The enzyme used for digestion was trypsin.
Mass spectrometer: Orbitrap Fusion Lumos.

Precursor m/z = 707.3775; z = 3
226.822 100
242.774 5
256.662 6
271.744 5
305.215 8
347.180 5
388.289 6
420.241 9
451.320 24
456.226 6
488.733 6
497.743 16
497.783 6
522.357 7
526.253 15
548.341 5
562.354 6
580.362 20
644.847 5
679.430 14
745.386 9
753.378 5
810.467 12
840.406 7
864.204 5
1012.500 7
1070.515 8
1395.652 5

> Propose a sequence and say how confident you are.
(+304.21)-N(+0.98)FDASATGLQMVEK(+304.21), probability 99%

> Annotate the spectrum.
305.215 → whole tag
420.241 → b1
451.320 → y1
562.354 → y2-H2O
580.362 → y2
679.430 → y3
753.378 → b4
810.467 → y4
840.406 → b5

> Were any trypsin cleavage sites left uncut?
No, none.

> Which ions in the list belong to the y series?
y1, y2, y3 and y4.